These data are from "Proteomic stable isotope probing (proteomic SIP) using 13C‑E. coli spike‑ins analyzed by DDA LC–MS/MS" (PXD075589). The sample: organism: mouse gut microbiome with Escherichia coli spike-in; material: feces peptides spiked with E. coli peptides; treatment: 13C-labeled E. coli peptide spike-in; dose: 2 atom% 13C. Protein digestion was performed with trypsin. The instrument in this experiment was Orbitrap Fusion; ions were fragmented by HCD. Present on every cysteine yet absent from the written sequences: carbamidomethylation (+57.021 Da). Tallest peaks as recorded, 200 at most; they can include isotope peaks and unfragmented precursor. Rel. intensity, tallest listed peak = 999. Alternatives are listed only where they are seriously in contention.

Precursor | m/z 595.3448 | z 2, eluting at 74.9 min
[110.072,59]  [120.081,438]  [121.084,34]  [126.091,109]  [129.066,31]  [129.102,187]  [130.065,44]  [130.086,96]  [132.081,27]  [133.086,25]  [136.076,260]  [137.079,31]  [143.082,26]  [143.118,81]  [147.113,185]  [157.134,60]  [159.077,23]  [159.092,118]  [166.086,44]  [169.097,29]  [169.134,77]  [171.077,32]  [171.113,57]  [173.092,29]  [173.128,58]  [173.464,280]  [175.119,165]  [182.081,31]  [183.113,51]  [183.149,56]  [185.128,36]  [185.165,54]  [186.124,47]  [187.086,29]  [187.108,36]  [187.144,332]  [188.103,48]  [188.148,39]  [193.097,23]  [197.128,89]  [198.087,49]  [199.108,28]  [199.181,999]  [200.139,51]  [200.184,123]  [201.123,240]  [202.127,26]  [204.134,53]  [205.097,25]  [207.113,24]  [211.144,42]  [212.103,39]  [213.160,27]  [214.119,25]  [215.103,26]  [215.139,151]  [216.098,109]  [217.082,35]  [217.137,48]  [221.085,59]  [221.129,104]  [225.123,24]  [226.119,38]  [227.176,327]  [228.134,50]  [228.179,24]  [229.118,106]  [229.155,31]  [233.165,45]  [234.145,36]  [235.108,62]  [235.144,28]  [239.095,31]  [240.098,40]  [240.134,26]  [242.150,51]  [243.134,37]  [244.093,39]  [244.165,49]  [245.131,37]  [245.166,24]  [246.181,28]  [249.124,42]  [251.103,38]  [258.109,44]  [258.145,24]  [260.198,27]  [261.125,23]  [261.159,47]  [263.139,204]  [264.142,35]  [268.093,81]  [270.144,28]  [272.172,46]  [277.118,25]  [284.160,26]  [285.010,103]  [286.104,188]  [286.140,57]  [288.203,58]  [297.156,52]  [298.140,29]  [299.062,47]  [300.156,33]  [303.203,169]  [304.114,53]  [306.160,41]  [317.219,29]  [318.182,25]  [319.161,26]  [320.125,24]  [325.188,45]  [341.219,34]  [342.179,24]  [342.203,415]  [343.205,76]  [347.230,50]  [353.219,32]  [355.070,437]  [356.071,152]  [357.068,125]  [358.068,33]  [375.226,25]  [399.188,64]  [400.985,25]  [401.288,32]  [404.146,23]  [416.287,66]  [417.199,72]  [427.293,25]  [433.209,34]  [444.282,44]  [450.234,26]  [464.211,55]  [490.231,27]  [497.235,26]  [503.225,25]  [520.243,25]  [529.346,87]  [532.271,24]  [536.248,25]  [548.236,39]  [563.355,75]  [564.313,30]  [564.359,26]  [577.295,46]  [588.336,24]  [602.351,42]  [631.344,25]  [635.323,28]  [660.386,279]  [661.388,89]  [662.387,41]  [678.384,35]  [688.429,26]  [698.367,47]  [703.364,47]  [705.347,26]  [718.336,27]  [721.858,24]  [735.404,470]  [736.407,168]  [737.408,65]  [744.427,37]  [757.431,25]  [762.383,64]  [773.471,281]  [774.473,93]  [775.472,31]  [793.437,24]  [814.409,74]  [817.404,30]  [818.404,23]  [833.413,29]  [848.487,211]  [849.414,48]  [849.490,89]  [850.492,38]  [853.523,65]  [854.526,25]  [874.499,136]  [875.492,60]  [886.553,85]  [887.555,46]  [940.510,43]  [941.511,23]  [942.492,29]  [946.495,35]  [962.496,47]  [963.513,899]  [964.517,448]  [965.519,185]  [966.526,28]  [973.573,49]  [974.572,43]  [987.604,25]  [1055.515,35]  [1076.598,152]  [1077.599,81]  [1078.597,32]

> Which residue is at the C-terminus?
Lysine [K].

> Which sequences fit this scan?
LLDIGDFVGIK
Confidence: fairly confident, 95%
Other candidates: none in contention

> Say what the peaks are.
F immonium	120.081
F immonium M+1	121.084
y1-H2O	129.102
y1-NH3	130.086
y1	147.113
a2	199.181
a2 M+1	200.184
b2	227.176
b2 M+1	228.179
y2	260.198
int(DIG)	286.140
y3	317.219
int(GDF)	320.125
b3	342.203
b3 M+1	343.205
y4	416.287
int(IGDF)	433.209
y5	563.355
y5 M+1	564.359
y6	678.384
y7	735.404
y7 M+1	736.407
y7 M+2	737.408
y8	848.487
y8 M+1	849.490
y8 M+2	850.492
y9-NH3	946.495
y9	963.513
y9 M+1	964.517
y9 M+2	965.519
y9 M+3	966.526
y10	1076.598
y10 M+1	1077.599
y10 M+2	1078.597

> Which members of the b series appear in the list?
b2 and b3.

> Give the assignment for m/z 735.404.
The ion y7 gives the peak at m/z 735.404; it corresponds to the last 7 residues (GDFVGIK), charge 1+.

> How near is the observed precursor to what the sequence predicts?
With a calculated m/z of 595.3450, the error comes to -0.3 ppm.